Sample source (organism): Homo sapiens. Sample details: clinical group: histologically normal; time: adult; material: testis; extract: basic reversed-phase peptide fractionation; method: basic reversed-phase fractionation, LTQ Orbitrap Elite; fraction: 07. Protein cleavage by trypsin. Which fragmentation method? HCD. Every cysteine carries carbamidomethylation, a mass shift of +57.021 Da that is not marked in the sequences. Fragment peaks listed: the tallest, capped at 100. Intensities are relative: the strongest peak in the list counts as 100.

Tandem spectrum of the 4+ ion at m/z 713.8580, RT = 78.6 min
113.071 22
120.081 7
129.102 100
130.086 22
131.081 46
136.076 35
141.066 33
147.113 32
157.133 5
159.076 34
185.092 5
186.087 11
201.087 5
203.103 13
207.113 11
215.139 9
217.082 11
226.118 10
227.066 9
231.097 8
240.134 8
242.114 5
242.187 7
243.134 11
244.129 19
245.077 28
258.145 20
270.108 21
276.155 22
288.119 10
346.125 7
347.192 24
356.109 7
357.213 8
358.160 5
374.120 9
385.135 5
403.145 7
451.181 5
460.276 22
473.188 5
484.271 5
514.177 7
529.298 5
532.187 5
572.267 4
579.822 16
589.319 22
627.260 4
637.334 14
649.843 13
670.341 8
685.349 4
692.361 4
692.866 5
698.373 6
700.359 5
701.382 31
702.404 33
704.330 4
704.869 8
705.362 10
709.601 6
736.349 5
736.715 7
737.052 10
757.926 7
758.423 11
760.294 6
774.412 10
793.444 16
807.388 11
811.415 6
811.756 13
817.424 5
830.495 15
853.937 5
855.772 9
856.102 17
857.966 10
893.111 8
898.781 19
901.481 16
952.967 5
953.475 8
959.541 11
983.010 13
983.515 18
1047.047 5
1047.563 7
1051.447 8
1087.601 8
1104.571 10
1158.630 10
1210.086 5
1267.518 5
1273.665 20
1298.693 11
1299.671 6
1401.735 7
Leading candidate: GTEDELDKYSEALKDAQEKLELAEK
Match confidence: 99%
Modifications: none; Calculated monoisotopic mass: 2851.3975 Da; Cleavages seen: 23 of 24; Precursor neutral mass: 2851.403 Da
Ions assigned:
y1 147.113
y2 276.155
y3 347.192
y4 460.276
y5 589.319
y6 702.404
y7 830.495
y8 959.541
y9 1087.601
y10 1158.630
y10^2 579.822
y11 1273.665
y11^2 637.334
y12^2 701.382
y13^2 757.926
y14^2 793.444
y14^3 529.298
y15^2 857.966
y16^2 901.481
y17^2 983.010
y18^2 1047.047
y18^3 698.373
y19^2 1104.571
y19^3 736.715
y20^3 774.412
y21^3 817.424
y22^3 855.772
y23^3 898.781
b2 159.076
b3 288.119
b4 403.145
b5 532.187
b7 760.294
b9 1051.447
b11 1267.518
y1-18 129.102
y1-17 130.086
y2-18 258.145
y12-17^2 692.866
b2-18 141.066
b3-18 270.108
b4-18 385.135
b5-18 514.177
b6-18 627.260
a2 131.081
precursor-17^4 709.601
int. EA 201.087
int. TE-28 203.103
int. EL-28 215.139
int. SE 217.082
int. ED-18 227.066
int. TE 231.097
int. LK 242.187
int. EL 243.134
int. DK 244.129
int. ED 245.077
int. TED 346.125
int. EDE-18 356.109
int. LDK 357.213
int. DEL 358.160
int. EDE 374.120
int. YSEA 451.181
int. DELD 473.188
immonium Y 136.076
y19^3 13C 737.052
y13^2 13C 758.423
y22^3 13C 856.102
y17^2 13C 983.515